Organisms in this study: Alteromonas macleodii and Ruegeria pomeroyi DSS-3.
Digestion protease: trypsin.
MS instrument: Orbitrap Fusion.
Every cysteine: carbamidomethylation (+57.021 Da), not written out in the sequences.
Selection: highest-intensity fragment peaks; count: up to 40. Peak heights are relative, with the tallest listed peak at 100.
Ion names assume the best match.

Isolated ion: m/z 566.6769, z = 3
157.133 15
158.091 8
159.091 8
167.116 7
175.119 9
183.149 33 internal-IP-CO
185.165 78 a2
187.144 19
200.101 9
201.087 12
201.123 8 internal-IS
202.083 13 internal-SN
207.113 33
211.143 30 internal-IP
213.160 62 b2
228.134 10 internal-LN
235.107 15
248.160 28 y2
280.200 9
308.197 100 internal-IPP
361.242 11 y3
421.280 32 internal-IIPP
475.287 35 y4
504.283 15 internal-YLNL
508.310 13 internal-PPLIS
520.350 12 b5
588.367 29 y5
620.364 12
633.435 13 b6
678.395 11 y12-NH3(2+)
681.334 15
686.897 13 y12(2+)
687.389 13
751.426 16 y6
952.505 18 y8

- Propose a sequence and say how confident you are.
  VIIPPLISNYLNLTK
Match confidence: confident

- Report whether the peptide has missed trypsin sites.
  Missed cleavages: none.

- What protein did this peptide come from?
  Glutamate/glutamine/aspartate/asparagine ABC transporter, permease protein (SPO0520, Q5LW23, Ruegeria pomeroyi), residues 346 to 360.